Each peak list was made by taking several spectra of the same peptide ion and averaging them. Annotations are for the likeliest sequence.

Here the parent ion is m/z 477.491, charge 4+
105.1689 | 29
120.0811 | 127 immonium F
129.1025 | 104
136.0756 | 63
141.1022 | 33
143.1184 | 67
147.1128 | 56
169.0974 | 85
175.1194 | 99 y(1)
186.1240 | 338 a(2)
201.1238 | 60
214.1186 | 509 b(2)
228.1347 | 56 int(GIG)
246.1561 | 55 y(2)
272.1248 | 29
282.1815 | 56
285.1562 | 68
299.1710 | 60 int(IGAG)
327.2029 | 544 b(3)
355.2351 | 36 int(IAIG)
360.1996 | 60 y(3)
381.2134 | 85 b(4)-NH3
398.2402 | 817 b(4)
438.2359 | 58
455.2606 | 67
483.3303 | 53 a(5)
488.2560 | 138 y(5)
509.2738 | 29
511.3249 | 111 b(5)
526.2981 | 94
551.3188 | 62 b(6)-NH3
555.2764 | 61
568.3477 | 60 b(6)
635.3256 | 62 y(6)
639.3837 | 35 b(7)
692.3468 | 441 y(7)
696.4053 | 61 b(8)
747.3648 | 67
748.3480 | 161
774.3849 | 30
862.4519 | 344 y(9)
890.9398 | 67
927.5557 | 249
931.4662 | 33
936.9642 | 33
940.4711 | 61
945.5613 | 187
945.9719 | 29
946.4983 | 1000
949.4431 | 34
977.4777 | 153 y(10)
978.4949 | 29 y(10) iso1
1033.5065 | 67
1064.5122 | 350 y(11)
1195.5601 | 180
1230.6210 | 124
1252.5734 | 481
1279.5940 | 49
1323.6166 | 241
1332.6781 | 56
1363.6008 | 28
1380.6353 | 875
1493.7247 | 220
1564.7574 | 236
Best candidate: NVIAIGAGM[Oxidation]SDGIGFGANAR
Confidence: 0.99
Elemental formula: C80H131N25O27S; Monoisotopic mass: 1905.9367 Da; Bond coverage: 16 of 19; From protein: Glycerol-3-phosphate dehydrogenase [NAD(P)+] (gpsA, P0A6S7); Residues: 196-215; Stretches of unproven order: N1-V2, G12-I13, G16-A17

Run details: The analysed material came from Escherichia coli. Which fragmentation method? HCD.